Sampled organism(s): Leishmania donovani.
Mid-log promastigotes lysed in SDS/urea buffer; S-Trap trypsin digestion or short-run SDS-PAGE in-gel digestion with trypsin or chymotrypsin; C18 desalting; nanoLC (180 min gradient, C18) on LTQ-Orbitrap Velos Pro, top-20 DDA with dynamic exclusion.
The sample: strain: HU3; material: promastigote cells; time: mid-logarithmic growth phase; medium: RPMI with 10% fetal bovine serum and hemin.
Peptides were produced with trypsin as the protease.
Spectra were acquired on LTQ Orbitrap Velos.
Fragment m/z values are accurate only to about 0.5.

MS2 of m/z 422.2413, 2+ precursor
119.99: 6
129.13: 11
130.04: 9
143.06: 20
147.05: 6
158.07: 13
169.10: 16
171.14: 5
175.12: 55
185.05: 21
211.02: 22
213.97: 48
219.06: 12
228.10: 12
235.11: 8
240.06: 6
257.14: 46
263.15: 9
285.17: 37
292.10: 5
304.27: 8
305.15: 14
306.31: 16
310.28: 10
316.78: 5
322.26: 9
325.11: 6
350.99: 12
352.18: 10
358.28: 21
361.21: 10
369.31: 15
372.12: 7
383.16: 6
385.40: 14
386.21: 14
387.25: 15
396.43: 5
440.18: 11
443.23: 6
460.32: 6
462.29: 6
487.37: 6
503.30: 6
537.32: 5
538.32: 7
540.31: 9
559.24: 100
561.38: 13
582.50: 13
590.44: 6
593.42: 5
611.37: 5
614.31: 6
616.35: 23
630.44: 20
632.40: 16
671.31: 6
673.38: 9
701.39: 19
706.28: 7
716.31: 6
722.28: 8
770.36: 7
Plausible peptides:
1. AAAAPSSLR (98%)
PTMs: none; Elemental formula: C35H62N12O12; Theoretical neutral mass: 842.4610 Da; Mass error: +8.3 ppm; Share of listed intensity explained: 41%; Bond coverage: 5 of 8; Protein match: NAD dependent epimerase/dehydratase family protein (CGC20_20995, A0A3S7X885); Position in protein: 475-483; Order not shown by the fragments: S6-L8
Peak annotations: b2 (143.06); y1-17 (158.07); y1 (175.12); b3 (213.97); a4 (257.14); b4 (285.17); y4 (462.29); b7-18 (538.32); y5 (559.24); y6 (630.44); y7 (701.39)